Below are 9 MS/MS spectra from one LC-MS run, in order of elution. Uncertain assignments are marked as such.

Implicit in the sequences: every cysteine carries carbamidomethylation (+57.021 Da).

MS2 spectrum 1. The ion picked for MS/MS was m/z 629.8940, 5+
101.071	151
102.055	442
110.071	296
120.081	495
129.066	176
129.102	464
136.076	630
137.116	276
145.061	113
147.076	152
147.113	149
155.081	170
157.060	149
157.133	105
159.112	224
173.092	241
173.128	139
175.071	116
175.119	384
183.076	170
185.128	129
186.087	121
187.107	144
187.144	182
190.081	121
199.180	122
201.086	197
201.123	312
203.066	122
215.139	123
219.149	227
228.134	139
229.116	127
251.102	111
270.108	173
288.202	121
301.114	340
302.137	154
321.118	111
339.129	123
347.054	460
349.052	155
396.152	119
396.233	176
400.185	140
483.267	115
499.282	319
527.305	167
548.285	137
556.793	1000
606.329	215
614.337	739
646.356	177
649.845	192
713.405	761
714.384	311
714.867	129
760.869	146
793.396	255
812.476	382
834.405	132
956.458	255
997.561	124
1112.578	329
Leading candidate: EASSGGGGSSSN[Deamidated]FHINVEESVDGQVVSSHKR (tentative); alternatively EASSGGGGSSSNFHIN[Deamidated]VEESVDGQVVSSHKR (tentative); alternatively EASSGGGGSSSNFHINVEESVDGQVVSSHKR picked at isotope +1 (doubtful)
Measured neutral mass: 3144.434 Da
Marked peaks for the first candidate:
101.071	151 Imm-Q
102.055	442 a1
110.071	296 Imm-H
120.081	495 Imm-F
129.066	176 n/a
129.102	464 n/a
136.076	630 n/a
137.116	276 n/a
145.061	113 internal-SG
147.076	152 internal-SS-CO
147.113	149 n/a
155.081	170 n/a
157.060	149 internal-SS-H2O
157.133	105 n/a
159.112	224 internal-SV-CO
173.092	241 a2
173.128	139 n/a
175.071	116 internal-SS
175.119	384 y1
183.076	170 b2-H2O
185.128	129 n/a
186.087	121 internal-GQ
187.107	144 internal-SV
187.144	182 n/a
190.081	121 n/a
199.180	122 n/a
201.086	197 b2
201.123	312 internal-VE-CO
203.066	122 internal-SN[Deamidated]
215.139	123 n/a
219.149	227 n/a
228.134	139 internal-IN
229.116	127 internal-VE
251.102	111 n/a
270.108	173 b3-H2O
288.202	121 n/a
301.114	340 internal-DGQ
302.137	154 internal-SVD
321.118	111 n/a
339.129	123 n/a
347.054	460 n/a
349.052	155 n/a
396.152	119 n/a
396.233	176 n/a
400.185	140 internal-VDGQ
483.267	115 n/a
499.282	319 y9++
527.305	167 y4
548.285	137 y10-NH3++
556.793	1000 y10++
606.329	215 y11++
614.337	739 y5
646.356	177 n/a
649.845	192 y12++
713.405	761 y6
714.384	311 n/a
714.867	129 n/a
760.869	146 n/a
793.396	255 n/a
812.476	382 y7
834.405	132 n/a
956.458	255 n/a
997.561	124 y9
1112.578	329 y10

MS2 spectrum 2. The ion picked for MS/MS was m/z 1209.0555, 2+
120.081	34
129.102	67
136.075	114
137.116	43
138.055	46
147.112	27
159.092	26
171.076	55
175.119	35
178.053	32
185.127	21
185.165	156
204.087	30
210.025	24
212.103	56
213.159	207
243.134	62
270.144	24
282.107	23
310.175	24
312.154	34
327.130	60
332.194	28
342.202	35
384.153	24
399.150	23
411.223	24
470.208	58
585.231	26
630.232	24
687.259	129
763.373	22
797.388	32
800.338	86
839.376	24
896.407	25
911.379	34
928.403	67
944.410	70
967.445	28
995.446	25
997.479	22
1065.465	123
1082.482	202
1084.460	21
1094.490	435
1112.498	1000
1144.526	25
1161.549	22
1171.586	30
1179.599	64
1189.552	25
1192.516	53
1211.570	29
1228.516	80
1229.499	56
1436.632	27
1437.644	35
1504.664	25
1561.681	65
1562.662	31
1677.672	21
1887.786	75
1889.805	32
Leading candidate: VLESTPNN[Deamidated]GYLYHQIGCCYK (fairly confident); alternatively VLESTPN[Deamidated]NGYLYHQIGCCYK (doubtful)
Localization is not certain.
Precursor mass error: +5.7 ppm | Intensity explained: 37% | Measured neutral mass: 2416.096 Da | Order not fixed by the main ion series: V1-L2, S4-T5, P6-N8, Y10-L11
Marked peaks for the first candidate:
120.081	34 n/a
129.102	67 y1-H2O
136.075	114 Imm-Y
137.116	43 n/a
138.055	46 n/a
147.112	27 y1
159.092	26 n/a
171.076	55 n/a
175.119	35 n/a
178.053	32 n/a
185.127	21 n/a
185.165	156 a2
204.087	30 n/a
210.025	24 n/a
212.103	56 n/a
213.159	207 b2
243.134	62 n/a
270.144	24 n/a
282.107	23 n/a
310.175	24 y2
312.154	34 n/a
327.130	60 internal-PNN[Deamidated]
332.194	28 n/a
342.202	35 b3
384.153	24 internal-PNN[Deamidated]G
399.150	23 n/a
411.223	24 b4-H2O
470.208	58 y3
585.231	26 n/a
630.232	24 y4
687.259	129 y5
763.373	22 n/a
797.388	32 n/a
800.338	86 y6
839.376	24 b8-NH3
896.407	25 b9-NH3
911.379	34 y7-NH3
928.403	67 y7
944.410	70 y15++
967.445	28 n/a
995.446	25 n/a
997.479	22 n/a
1065.465	123 y8
1082.482	202 n/a
1084.460	21 n/a
1094.490	435 n/a
1112.498	1000 n/a
1144.526	25 n/a
1161.549	22 n/a
1171.586	30 n/a
1179.599	64 n/a
1189.552	25 b11
1192.516	53 n/a
1211.570	29 n/a
1228.516	80 y9
1229.499	56 n/a
1436.632	27 n/a
1437.644	35 n/a
1504.664	25 y11
1561.681	65 y12
1562.662	31 n/a
1677.672	21 n/a
1887.786	75 y15
1889.805	32 n/a

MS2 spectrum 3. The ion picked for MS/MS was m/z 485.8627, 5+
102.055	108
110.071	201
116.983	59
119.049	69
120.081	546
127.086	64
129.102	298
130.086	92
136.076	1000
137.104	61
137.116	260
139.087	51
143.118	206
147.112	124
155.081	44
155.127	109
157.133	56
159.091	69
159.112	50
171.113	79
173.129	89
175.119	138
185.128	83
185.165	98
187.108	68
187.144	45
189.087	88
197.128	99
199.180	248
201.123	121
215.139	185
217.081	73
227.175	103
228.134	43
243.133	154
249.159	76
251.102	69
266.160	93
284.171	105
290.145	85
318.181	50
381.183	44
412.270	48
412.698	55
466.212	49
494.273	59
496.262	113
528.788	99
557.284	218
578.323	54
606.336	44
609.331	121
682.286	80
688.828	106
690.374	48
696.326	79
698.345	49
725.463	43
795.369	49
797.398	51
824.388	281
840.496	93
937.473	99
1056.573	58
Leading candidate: VGSHITGGDIYGIVSEN[Deamidated]SLIKHK (confident)
Precursor mass error: +5.0 ppm | Intensity explained: 40% | Measured neutral mass: 2424.277 Da | Order not fixed by the main ion series: V1-H4, T6-D9, Y11-I13, S15-E16, S18-I20
Marked peaks:
102.055	108 Imm-E
110.071	201 Imm-H
116.983	59 n/a
119.049	69 n/a
120.081	546 n/a
127.086	64 n/a
129.102	298 a2
130.086	92 y1-NH3
136.076	1000 Imm-Y
137.104	61 n/a
137.116	260 n/a
139.087	51 b2-H2O
143.118	206 n/a
147.112	124 y1
155.081	44 n/a
155.127	109 n/a
157.133	56 n/a
159.091	69 n/a
159.112	50 n/a
171.113	79 n/a
173.129	89 n/a
175.119	138 n/a
185.128	83 n/a
185.165	98 n/a
187.108	68 n/a
187.144	45 n/a
189.087	88 n/a
197.128	99 n/a
199.180	248 n/a
201.123	121 n/a
215.139	185 n/a
217.081	73 n/a
227.175	103 n/a
228.134	43 n/a
243.133	154 n/a
249.159	76 n/a
251.102	69 n/a
266.160	93 y2-H2O
284.171	105 y2
290.145	85 n/a
318.181	50 n/a
381.183	44 b4
412.270	48 y3
412.698	55 b9++
466.212	49 n/a
494.273	59 b5
496.262	113 n/a
528.788	99 y9++
557.284	218 n/a
578.323	54 y10++
606.336	44 n/a
609.331	121 n/a
682.286	80 n/a
688.828	106 n/a
690.374	48 n/a
696.326	79 n/a
698.345	49 n/a
725.463	43 y6
795.369	49 n/a
797.398	51 n/a
824.388	281 b9
840.496	93 y7
937.473	99 b10
1056.573	58 y9

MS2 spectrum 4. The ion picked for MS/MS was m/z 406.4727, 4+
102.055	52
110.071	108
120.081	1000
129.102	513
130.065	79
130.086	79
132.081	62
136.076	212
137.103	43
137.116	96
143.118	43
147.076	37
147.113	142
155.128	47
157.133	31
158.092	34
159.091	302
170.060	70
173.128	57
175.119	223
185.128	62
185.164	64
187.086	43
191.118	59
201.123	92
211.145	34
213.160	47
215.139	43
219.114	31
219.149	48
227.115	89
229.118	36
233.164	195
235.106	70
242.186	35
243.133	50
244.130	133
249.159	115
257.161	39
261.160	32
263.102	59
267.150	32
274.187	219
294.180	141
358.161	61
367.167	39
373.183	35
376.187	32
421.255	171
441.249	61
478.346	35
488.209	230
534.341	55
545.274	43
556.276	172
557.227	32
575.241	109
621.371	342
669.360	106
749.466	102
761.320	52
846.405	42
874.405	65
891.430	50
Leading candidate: SREDSWLKSLFVR (confident)
Precursor mass error: +2.5 ppm | Intensity explained: 53% | Measured neutral mass: 1621.862 Da | Order not fixed by the main ion series: S1-E3
Marked peaks:
102.055	52 Imm-E
110.071	108 n/a
120.081	1000 Imm-F
129.102	513 n/a
130.065	79 n/a
130.086	79 n/a
132.081	62 n/a
136.076	212 n/a
137.103	43 n/a
137.116	96 n/a
143.118	43 n/a
147.076	37 n/a
147.113	142 n/a
155.128	47 n/a
157.133	31 n/a
158.092	34 y1-NH3
159.091	302 Imm-W
170.060	70 n/a
173.128	57 internal-SL-CO
175.119	223 y1
185.128	62 n/a
185.164	64 n/a
187.086	43 n/a
191.118	59 n/a
201.123	92 internal-SL
211.145	34 n/a
213.160	47 n/a
215.139	43 n/a
219.114	31 n/a
219.149	48 n/a
227.115	89 b2-NH3
229.118	36 n/a
233.164	195 internal-LF-CO
235.106	70 n/a
242.186	35 internal-LK
243.133	50 n/a
244.130	133 n/a
249.159	115 n/a
257.161	39 y2-NH3
261.160	32 internal-LF
263.102	59 n/a
267.150	32 n/a
274.187	219 y2
294.180	141 n/a
358.161	61 n/a
367.167	39 n/a
373.183	35 b3
376.187	32 n/a
421.255	171 y3
441.249	61 n/a
478.346	35 n/a
488.209	230 b4
534.341	55 y4
545.274	43 b9++
556.276	172 n/a
557.227	32 b5-H2O
575.241	109 b5
621.371	342 y5
669.360	106 n/a
749.466	102 y6
761.320	52 b6
846.405	42 a7
874.405	65 b7
891.430	50 n/a

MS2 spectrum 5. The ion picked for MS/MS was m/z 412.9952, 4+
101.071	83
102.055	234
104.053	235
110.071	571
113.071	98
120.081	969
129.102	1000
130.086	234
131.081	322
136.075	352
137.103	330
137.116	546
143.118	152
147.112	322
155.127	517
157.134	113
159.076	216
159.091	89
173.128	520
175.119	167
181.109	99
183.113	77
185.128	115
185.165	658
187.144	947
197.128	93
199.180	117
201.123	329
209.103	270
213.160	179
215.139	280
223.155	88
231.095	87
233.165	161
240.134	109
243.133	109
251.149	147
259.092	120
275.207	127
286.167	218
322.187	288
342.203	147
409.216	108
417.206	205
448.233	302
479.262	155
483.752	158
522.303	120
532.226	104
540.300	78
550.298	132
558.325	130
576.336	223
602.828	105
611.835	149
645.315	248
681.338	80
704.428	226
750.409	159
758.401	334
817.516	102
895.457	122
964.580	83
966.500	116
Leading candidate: LVTLEEFLKATEKK (confident)
Precursor mass error: +4.2 ppm | Intensity explained: 31% | Measured neutral mass: 1647.952 Da | Order not fixed by the main ion series: L1-V2, T3-L4, A10-E12
Marked peaks:
101.071	83 n/a
102.055	234 Imm-E
104.053	235 n/a
110.071	571 n/a
113.071	98 n/a
120.081	969 Imm-F
129.102	1000 y1-H2O
130.086	234 y1-NH3
131.081	322 n/a
136.075	352 n/a
137.103	330 n/a
137.116	546 n/a
143.118	152 n/a
147.112	322 y1
155.127	517 n/a
157.134	113 n/a
159.076	216 n/a
159.091	89 n/a
173.128	520 n/a
175.119	167 n/a
181.109	99 n/a
183.113	77 n/a
185.128	115 n/a
185.165	658 a2
187.144	947 n/a
197.128	93 n/a
199.180	117 n/a
201.123	329 n/a
209.103	270 n/a
213.160	179 b2
215.139	280 n/a
223.155	88 n/a
231.095	87 n/a
233.165	161 n/a
240.134	109 n/a
243.133	109 n/a
251.149	147 n/a
259.092	120 n/a
275.207	127 y2
286.167	218 n/a
322.187	288 n/a
342.203	147 n/a
409.216	108 n/a
417.206	205 n/a
448.233	302 n/a
479.262	155 n/a
483.752	158 n/a
522.303	120 n/a
532.226	104 n/a
540.300	78 n/a
550.298	132 n/a
558.325	130 y5-H2O
576.336	223 y5
602.828	105 y10-H2O++
611.835	149 y10++
645.315	248 n/a
681.338	80 n/a
704.428	226 y6
750.409	159 n/a
758.401	334 n/a
817.516	102 y7
895.457	122 n/a
964.580	83 y8
966.500	116 n/a

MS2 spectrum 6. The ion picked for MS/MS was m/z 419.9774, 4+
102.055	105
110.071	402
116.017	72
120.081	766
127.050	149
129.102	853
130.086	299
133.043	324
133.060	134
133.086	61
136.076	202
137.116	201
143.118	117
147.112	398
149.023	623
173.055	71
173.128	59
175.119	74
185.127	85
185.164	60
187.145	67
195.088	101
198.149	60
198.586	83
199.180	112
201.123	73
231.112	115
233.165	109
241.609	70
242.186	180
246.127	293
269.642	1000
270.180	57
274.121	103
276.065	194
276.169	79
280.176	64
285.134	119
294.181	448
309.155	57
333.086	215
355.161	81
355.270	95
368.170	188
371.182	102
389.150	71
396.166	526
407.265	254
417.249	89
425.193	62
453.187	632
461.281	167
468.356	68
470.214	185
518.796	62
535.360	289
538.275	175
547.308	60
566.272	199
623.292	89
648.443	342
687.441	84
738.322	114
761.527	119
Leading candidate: EFHGLGDCIIKIFK (confident)
Precursor mass error: +2.9 ppm | Intensity explained: 64% | Measured neutral mass: 1675.880 Da | Order not fixed by the main ion series: E1-L5
Marked peaks:
102.055	105 a1
110.071	402 Imm-H
116.017	72 n/a
120.081	766 Imm-F
127.050	149 n/a
129.102	853 y1-H2O
130.086	299 y1-NH3
133.043	324 Imm-C(cam)
133.060	134 n/a
133.086	61 n/a
136.076	202 n/a
137.116	201 n/a
143.118	117 n/a
147.112	398 y1
149.023	623 n/a
173.055	71 internal-GD
173.128	59 n/a
175.119	74 n/a
185.127	85 n/a
185.164	60 n/a
187.145	67 n/a
195.088	101 internal-HG
198.149	60 n/a
198.586	83 b3-H2O++
199.180	112 n/a
201.123	73 n/a
231.112	115 n/a
233.165	109 n/a
241.609	70 n/a
242.186	180 internal-IK
246.127	293 internal-CI-CO
269.642	1000 n/a
270.180	57 n/a
274.121	103 internal-CI
276.065	194 internal-DC
276.169	79 y2-H2O
280.176	64 n/a
285.134	119 internal-FH
294.181	448 y2
309.155	57 n/a
333.086	215 internal-GDC
355.161	81 n/a
355.270	95 internal-IIK
368.170	188 n/a
371.182	102 n/a
389.150	71 internal-DCI
396.166	526 b3-H2O
407.265	254 y3
417.249	89 n/a
425.193	62 n/a
453.187	632 b4-H2O
461.281	167 y7++
468.356	68 internal-IIKI
470.214	185 n/a
518.796	62 y8++
535.360	289 y4
538.275	175 n/a
547.308	60 y9++
566.272	199 b5-H2O
623.292	89 b6-H2O
648.443	342 y5
687.441	84 n/a
738.322	114 b7-H2O
761.527	119 y6

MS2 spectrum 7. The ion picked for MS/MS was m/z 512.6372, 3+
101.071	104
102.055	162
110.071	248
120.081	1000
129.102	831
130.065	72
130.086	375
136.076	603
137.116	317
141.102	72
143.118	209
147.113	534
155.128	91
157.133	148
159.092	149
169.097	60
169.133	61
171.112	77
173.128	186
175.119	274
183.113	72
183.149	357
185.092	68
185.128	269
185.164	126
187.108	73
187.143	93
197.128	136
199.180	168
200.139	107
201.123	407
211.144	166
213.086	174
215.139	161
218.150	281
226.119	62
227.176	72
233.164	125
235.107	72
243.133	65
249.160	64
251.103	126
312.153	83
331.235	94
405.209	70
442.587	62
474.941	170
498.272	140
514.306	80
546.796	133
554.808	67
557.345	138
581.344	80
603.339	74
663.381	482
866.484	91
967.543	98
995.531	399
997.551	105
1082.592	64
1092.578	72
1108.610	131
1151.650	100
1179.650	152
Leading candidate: LPPDVLRWVELAK (fairly confident)
Precursor mass error: +1.7 ppm | Intensity explained: 39% | Measured neutral mass: 1534.890 Da | Order not fixed by the main ion series: P3-D4, V5-E10
Marked peaks:
101.071	104 n/a
102.055	162 Imm-E
110.071	248 n/a
120.081	1000 n/a
129.102	831 y1-H2O
130.065	72 n/a
130.086	375 y1-NH3
136.076	603 n/a
137.116	317 n/a
141.102	72 n/a
143.118	209 n/a
147.113	534 y1
155.128	91 n/a
157.133	148 n/a
159.092	149 Imm-W
169.097	60 n/a
169.133	61 n/a
171.112	77 n/a
173.128	186 n/a
175.119	274 n/a
183.113	72 n/a
183.149	357 a2
185.092	68 n/a
185.128	269 n/a
185.164	126 n/a
187.108	73 n/a
187.143	93 n/a
197.128	136 n/a
199.180	168 n/a
200.139	107 y2-H2O
201.123	407 y2-NH3
211.144	166 b2
213.086	174 n/a
215.139	161 n/a
218.150	281 y2
226.119	62 n/a
227.176	72 n/a
233.164	125 n/a
235.107	72 n/a
243.133	65 n/a
249.160	64 n/a
251.103	126 n/a
312.153	83 internal-PDV
331.235	94 y3
405.209	70 b4-H2O
442.587	62 y11+++
474.941	170 y12+++
498.272	140 n/a
514.306	80 n/a
546.796	133 n/a
554.808	67 n/a
557.345	138 y9++
581.344	80 internal-PDVLR
603.339	74 b10++
663.381	482 y11++
866.484	91 n/a
967.543	98 n/a
995.531	399 n/a
997.551	105 n/a
1082.592	64 n/a
1092.578	72 n/a
1108.610	131 n/a
1151.650	100 n/a
1179.650	152 n/a

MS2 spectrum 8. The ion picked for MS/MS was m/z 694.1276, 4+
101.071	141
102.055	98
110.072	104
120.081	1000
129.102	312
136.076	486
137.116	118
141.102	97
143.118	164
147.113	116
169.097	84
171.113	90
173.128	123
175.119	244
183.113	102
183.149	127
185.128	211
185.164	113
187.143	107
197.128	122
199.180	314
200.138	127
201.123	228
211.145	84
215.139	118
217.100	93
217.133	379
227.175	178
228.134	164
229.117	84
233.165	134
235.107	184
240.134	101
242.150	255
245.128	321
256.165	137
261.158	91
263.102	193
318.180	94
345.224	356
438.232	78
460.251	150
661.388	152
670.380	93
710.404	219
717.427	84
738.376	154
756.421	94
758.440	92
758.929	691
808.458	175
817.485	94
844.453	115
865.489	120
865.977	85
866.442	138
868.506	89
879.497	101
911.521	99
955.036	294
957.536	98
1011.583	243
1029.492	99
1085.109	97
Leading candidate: FDSSAPFLSSTTVLFRPIHPIN[Deamidated]GLR (fairly confident)
Precursor mass error: +7.7 ppm | Intensity explained: 30% | Measured neutral mass: 2772.481 Da | Order not fixed by the main ion series: F1-D2, S3-P6, S10-T11, T12-V13, L14-H19, P20-I21, G23-L24
Marked peaks:
101.071	141 n/a
102.055	98 n/a
110.072	104 Imm-H
120.081	1000 Imm-F
129.102	312 n/a
136.076	486 n/a
137.116	118 n/a
141.102	97 n/a
143.118	164 n/a
147.113	116 n/a
169.097	84 n/a
171.113	90 n/a
173.128	123 n/a
175.119	244 y1
183.113	102 n/a
183.149	127 n/a
185.128	211 n/a
185.164	113 n/a
187.143	107 n/a
197.128	122 n/a
199.180	314 n/a
200.138	127 n/a
201.123	228 n/a
211.145	84 n/a
215.139	118 n/a
217.100	93 n/a
217.133	379 n/a
227.175	178 n/a
228.134	164 n/a
229.117	84 n/a
233.165	134 n/a
235.107	184 a2
240.134	101 n/a
242.150	255 n/a
245.128	321 n/a
256.165	137 n/a
261.158	91 n/a
263.102	193 b2
318.180	94 n/a
345.224	356 y3
438.232	78 n/a
460.251	150 y4
661.388	152 n/a
670.380	93 y6
710.404	219 n/a
717.427	84 y12++
738.376	154 n/a
756.421	94 n/a
758.440	92 y13-NH3++
758.929	691 n/a
808.458	175 n/a
817.485	94 y14++
844.453	115 n/a
865.489	120 n/a
865.977	85 n/a
866.442	138 n/a
868.506	89 n/a
879.497	101 n/a
911.521	99 y16++
955.036	294 y17++
957.536	98 n/a
1011.583	243 y18++
1029.492	99 n/a
1085.109	97 y19++

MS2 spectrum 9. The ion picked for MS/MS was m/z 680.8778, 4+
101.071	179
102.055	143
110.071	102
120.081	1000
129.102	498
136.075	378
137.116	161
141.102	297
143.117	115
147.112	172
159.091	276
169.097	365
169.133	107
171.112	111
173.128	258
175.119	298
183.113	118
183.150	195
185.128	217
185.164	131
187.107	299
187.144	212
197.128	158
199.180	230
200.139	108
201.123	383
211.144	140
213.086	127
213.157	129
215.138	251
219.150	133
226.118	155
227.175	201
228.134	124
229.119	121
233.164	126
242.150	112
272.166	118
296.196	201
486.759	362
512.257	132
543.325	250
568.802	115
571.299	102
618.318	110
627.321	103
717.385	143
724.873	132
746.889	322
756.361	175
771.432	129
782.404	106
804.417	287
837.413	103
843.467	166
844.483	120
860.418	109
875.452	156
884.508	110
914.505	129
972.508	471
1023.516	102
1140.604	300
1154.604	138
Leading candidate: NKNAAQELATLLLSLPAPASVQQQSK (fairly confident)
Precursor mass error: -1.7 ppm | Intensity explained: 30% | Measured neutral mass: 2719.482 Da | Order not fixed by the main ion series: N1-Q6, L8-L11, L12-L15, P16-A17, Q22-S25
Marked peaks:
101.071	179 Imm-Q
102.055	143 Imm-E
110.071	102 n/a
120.081	1000 n/a
129.102	498 y1-H2O
136.075	378 n/a
137.116	161 n/a
141.102	297 n/a
143.117	115 n/a
147.112	172 y1
159.091	276 n/a
169.097	365 n/a
169.133	107 n/a
171.112	111 n/a
173.128	258 n/a
175.119	298 n/a
183.113	118 n/a
183.150	195 n/a
185.128	217 n/a
185.164	131 n/a
187.107	299 n/a
187.144	212 n/a
197.128	158 n/a
199.180	230 n/a
200.139	108 n/a
201.123	383 n/a
211.144	140 n/a
213.086	127 n/a
213.157	129 n/a
215.138	251 n/a
219.150	133 n/a
226.118	155 b2-NH3
227.175	201 n/a
228.134	124 n/a
229.119	121 n/a
233.164	126 n/a
242.150	112 n/a
272.166	118 n/a
296.196	201 n/a
486.759	362 y9++
512.257	132 b10-H2O++
543.325	250 n/a
568.802	115 b11-H2O++
571.299	102 n/a
618.318	110 y5
627.321	103 b6
717.385	143 y6
724.873	132 n/a
746.889	322 n/a
756.361	175 b7
771.432	129 n/a
782.404	106 n/a
804.417	287 y7
837.413	103 n/a
843.467	166 n/a
844.483	120 n/a
860.418	109 n/a
875.452	156 y8
884.508	110 n/a
914.505	129 b18-H2O++
972.508	471 y9
1023.516	102 b10-H2O
1140.604	300 y11
1154.604	138 b11

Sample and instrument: The biological source of the sample is Homo sapiens. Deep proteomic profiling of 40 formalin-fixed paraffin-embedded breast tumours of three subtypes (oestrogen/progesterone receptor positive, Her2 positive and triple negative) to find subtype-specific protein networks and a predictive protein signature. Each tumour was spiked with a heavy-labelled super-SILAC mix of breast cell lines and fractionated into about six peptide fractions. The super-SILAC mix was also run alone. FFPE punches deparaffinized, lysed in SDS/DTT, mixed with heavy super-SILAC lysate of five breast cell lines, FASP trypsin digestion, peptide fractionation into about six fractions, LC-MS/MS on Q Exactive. Conditions of this sample: material: breast tumour tissue (FFPE) spiked with super-SILAC mix. Protease used: trypsin. MS2 fragmentation method: HCD.